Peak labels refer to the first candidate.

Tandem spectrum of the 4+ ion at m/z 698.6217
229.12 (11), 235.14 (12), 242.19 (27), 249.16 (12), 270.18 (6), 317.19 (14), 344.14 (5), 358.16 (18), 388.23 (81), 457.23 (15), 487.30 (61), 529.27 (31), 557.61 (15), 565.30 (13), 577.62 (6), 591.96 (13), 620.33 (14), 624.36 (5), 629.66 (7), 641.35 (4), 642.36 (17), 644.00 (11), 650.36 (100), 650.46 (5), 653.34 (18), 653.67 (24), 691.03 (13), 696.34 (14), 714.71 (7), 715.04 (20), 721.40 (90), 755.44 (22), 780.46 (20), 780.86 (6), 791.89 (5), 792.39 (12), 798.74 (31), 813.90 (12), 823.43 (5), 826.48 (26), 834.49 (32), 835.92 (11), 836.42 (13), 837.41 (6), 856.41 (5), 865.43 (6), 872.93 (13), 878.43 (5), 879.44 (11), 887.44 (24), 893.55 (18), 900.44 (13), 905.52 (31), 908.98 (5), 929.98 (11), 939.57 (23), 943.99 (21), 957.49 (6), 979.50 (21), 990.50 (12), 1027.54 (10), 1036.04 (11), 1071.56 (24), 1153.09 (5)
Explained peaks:
mz,ion
229.12,int. VE
242.19,a3
270.18,b3
317.19,y3
388.23,y4
487.30,y5
620.33,b12-NH3++
650.36,y6
721.40,y7
780.46,b8
834.49,y8
878.43,b18-H2O++
887.44,b18++
893.55,b9
900.44,y18++
905.52,y9
943.99,b19++
979.50,b20++
1036.04,b21++
1071.56,b22++
1153.09,b23++
Putative IDs:
1. GVLKPGVELVEPTSGNTGIALAYVAAAR and a calcium ion in place of two protons (+37.947 Da), position not fixed by the fragments | possible, 40%
Measured neutral mass: 2790.458 Da

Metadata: The sample was prepared from Escherichia coli. Recorded for this sample: strain: K-12; material: cell pellet; medium: M9 minimal medium with glucose. Digest: trypsin. Mass spectrometer Q Exactive Plus, fragmentation HCD.